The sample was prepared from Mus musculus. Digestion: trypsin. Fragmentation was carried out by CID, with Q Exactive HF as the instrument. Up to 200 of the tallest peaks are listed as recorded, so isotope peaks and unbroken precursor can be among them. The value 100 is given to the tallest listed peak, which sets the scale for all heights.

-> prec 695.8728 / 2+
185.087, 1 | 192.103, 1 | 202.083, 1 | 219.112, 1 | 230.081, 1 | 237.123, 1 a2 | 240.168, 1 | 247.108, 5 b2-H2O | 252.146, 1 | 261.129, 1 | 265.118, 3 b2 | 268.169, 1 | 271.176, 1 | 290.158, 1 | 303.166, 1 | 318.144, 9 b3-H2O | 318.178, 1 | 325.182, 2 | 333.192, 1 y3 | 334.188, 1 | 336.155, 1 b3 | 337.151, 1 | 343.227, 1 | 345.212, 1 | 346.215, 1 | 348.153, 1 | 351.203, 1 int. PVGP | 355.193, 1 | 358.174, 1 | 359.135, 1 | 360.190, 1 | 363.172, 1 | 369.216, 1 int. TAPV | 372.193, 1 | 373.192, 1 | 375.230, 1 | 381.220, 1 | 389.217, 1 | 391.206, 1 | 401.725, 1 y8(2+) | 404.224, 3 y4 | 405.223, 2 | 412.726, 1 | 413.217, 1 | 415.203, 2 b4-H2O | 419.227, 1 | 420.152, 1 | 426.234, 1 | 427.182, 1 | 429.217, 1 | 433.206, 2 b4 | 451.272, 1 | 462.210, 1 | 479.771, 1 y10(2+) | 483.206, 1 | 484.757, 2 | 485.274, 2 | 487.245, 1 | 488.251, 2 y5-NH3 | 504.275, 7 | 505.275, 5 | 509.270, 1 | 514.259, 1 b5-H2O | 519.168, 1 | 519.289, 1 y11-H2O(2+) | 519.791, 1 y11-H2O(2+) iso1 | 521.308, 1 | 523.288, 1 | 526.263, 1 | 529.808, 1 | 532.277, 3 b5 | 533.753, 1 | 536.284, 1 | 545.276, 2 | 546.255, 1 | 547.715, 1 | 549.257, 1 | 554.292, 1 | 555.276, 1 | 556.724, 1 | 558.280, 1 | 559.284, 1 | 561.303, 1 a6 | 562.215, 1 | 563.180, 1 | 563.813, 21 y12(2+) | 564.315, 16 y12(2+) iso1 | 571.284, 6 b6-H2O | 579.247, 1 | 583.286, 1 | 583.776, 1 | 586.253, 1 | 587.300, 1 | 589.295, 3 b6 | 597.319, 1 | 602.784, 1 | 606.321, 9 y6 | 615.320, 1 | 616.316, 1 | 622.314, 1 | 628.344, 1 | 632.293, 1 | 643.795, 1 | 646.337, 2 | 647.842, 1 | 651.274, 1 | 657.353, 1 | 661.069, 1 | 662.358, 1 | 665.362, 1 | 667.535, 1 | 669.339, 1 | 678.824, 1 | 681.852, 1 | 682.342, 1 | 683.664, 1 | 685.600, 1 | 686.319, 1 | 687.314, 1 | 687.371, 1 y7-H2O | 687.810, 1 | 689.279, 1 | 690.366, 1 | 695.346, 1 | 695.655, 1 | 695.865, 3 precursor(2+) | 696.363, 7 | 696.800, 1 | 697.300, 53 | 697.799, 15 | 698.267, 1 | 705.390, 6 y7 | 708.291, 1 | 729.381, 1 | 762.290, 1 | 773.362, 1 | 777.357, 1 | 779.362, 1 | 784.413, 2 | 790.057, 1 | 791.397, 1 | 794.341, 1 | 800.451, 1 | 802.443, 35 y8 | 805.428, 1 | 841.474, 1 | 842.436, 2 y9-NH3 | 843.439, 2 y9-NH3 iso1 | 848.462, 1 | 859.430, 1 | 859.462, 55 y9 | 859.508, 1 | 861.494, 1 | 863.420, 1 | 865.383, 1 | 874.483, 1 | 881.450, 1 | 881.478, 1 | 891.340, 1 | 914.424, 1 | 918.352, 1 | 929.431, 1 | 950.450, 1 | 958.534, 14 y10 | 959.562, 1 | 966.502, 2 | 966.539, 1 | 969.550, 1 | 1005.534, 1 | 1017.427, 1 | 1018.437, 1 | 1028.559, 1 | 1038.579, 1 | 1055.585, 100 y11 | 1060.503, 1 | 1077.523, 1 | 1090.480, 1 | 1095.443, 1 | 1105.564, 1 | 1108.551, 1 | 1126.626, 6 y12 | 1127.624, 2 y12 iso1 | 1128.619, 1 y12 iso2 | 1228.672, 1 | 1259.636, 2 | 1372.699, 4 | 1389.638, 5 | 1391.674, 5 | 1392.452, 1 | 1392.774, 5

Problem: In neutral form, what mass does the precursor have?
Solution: 1389.731 Da, from (m/z − 1.00728) × 2.

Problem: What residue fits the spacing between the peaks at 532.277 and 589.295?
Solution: The two peaks differ by 57.018; this matches glycine (G), residue mass 57.021.

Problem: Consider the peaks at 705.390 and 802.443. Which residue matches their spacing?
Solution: The spacing comes out at 97.053. That corresponds to proline (P), residue mass 97.053.

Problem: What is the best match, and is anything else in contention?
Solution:
1. YTAPVGPVTTASAR	0.99

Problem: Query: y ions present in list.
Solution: y3, y4, y6, y7, y8, y9, y10, y11 and y12.

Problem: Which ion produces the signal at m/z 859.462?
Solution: The peak at m/z 859.462 belongs to y9, i.e. the last 9 residues (GPVTTASAR), charge 1+.

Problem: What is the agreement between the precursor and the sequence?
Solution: Theoretical m/z = 695.8699, thus error = +4.2 ppm.